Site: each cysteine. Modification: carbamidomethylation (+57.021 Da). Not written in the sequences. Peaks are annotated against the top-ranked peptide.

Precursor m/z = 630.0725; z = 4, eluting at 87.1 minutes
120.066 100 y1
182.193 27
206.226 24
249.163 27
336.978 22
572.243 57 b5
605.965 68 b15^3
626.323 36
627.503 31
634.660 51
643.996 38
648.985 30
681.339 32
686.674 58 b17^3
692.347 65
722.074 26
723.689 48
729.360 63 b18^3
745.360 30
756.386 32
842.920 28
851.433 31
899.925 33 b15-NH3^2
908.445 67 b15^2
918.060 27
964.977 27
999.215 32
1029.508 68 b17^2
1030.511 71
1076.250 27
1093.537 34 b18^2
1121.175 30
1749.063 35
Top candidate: DRQGDWNTRTKITQDLEQVIT
Chance of being right: 0.90
Modifications: none
Elemental formula: C106H173N33O38
Theoretical neutral mass: 2516.2619 Da
Explained intensity: 40%
Cleavages seen: 5 of 20
Observed mass: 2516.261 Da
Residues the ladder does not order: D1-D5, W6-D15, L16-E17, V19-I20

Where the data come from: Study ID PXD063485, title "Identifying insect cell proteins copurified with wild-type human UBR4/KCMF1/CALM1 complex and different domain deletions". The analysed material came from Trichoplusia ni. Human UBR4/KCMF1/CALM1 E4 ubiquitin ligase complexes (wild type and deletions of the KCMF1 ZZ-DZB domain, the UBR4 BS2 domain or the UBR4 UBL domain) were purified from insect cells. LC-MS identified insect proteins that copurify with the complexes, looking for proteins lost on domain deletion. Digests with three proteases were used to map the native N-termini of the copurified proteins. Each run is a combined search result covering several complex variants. Experimental condition: strain: High Five cells; material: purified recombinant human UBR4/KCMF1/CALM1 complex with copurified insect proteins; extract: HisTrap affinity and size-exclusion purification. For digestion, Asp-N was used. Spectra from Orbitrap Exploris 480, fragmentation method HCD.